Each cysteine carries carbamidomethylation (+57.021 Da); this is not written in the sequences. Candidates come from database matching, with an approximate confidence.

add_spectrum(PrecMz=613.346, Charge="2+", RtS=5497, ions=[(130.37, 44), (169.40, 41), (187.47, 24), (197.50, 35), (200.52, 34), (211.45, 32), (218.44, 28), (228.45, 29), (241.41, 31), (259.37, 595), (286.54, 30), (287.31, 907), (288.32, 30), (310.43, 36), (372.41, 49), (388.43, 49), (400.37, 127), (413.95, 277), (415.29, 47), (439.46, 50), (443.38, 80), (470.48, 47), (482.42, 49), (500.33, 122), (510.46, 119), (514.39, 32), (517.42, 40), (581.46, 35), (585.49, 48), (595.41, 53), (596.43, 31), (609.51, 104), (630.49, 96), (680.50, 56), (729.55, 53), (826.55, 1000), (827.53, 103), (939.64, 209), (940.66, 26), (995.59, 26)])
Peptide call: [Delta:H(2)C(2)]-EMLPVLEAVAK
ID confidence: highly likely
Explained intensity: 77%
Bonds covered: 7 of 10
Residues whose order the peaks leave open: E1-M2, A8-V9, A10-K11
Peaks accounted for:
y2 +AK 218.44
y4 +AV 388.43
y5 +E 517.42
y6 +L 630.49
y7 +V 729.55
y8 +P 826.55
y8 2+ 413.95
y9 +L 939.64
y9 2+ 470.48
b2 +[Delta:H(2)C(2)]-EM 287.31
b3 +L 400.37
y5-NH3 500.33
a3 372.41
y5 2+ or a2 259.37
y8 M+1 827.53
y9 M+1 940.66

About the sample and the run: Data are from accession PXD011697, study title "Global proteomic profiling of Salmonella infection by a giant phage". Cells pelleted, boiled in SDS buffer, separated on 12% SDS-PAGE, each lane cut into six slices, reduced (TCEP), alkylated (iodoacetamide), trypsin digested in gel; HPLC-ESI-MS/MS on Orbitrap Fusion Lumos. Sample details: organism: Salmonella enterica serovar Typhimurium; material: cells; medium: M9CA medium with glucose. Proteolytic enzyme: trypsin. The mass spectrometer used for acquisition was Orbitrap Fusion Lumos. Fragment tolerance: 0.5 m/z.